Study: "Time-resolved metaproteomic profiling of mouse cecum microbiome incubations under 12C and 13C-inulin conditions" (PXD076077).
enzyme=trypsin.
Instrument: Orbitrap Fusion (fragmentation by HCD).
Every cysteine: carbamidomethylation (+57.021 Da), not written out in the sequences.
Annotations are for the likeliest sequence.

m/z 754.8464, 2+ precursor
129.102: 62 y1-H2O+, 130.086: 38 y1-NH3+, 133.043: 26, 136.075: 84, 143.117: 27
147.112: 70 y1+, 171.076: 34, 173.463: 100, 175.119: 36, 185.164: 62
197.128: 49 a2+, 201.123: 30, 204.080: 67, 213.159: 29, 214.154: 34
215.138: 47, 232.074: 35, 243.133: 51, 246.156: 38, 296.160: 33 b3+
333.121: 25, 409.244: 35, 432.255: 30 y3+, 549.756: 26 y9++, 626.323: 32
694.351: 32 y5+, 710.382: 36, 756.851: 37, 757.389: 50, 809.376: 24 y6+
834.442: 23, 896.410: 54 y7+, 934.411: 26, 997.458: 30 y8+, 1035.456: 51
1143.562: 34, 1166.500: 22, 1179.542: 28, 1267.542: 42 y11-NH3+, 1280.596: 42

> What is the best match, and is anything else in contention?
(pyro)-QIADTTSDFDREK
ID confidence: 99%
Lower-ranked matches: none

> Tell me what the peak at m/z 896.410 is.
m/z: 896.410 | Ion: y7+ | Description: the last 7 residues (SDFDREK), charge 1+

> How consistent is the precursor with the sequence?
Calculated m/z: 754.8468; error: -0.5 ppm.

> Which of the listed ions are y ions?
y1, y3, y5, y6, y7, y8 and y9.

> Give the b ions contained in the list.
b3.